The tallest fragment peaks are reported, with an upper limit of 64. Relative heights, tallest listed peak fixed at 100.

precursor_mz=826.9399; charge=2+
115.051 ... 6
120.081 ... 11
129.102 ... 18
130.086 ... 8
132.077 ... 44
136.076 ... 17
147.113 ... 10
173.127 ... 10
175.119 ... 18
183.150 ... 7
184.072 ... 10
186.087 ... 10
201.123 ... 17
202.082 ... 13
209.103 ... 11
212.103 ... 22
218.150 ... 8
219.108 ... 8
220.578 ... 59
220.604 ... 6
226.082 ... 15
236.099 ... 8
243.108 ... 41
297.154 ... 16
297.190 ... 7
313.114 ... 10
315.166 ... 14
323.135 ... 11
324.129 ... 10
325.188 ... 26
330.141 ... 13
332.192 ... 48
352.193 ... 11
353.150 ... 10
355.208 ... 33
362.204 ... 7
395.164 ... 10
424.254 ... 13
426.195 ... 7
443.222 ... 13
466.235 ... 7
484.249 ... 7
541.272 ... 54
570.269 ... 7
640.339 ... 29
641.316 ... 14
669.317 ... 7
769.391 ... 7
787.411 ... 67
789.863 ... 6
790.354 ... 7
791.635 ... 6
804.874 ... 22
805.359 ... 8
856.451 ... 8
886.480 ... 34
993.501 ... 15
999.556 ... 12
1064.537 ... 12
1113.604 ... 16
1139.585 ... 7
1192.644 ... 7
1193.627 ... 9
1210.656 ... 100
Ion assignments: 147.11 -> y1+ +K | 218.15 -> y2+ +A | 355.21 -> y3+ +H | 484.25 -> y4+ +E | 541.27 -> y5+ +G | 640.34 -> y6+ +V | 787.41 -> y7+ +F | 886.48 -> y8+ +V | 999.56 -> y9+ +L | 1113.60 -> y10+ +N | 1210.66 -> y11+ +P | 201.12 -> b2+ +LS | 315.17 -> b3+ +N | 443.22 -> b4+ +Q | 129.10 -> y1-H2O+ | 130.09 -> y1-NH3+ | 769.39 -> y7-H2O+ | 1192.64 -> y11-H2O+ | 1193.63 -> y11-NH3+ | 297.15 -> b3-H2O+ | 426.20 -> b4-NH3+ | 173.13 -> a2+ | 184.07 -> internal-SN-H2O | 202.08 -> internal-SN | 209.10 -> internal-HA | 212.10 -> internal-PN | 243.11 -> internal-NQ | 324.13 -> internal-GEH | 325.19 -> internal-PNL | 330.14 -> internal-SNQ | 395.16 -> internal-GEHA | 424.25 -> internal-PNLV | 120.08 -> imm(F)
Interpretation: LSNQPNLVFVGEHAK
Confidence: 99%
Modifications: none
Elemental formula: C74H117N21O22
Monoisotopic mass: 1651.8682 Da
Bonds covered: 13 of 14
Protein match: GTP-binding nuclear protein Ran (P38545)
Location: 167-181
Taxon: Plasmodium falciparum
Observed mass: 1651.865 Da

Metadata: This one is from Plasmodium falciparum 3D7. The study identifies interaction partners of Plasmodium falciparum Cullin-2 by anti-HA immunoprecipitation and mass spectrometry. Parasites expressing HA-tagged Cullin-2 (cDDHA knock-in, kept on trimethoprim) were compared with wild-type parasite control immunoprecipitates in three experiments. Conditions of this sample: material: asexual blood-stage parasites (saponin-isolated); genotype: PfCullin-2-cDDHA knock-in (HA-tagged); treatment: bait PfCullin-2-HA; extract: anti-HA immunoprecipitate. Protease used: trypsin. MS2 spectra: HCD, acquired on Q Exactive HF.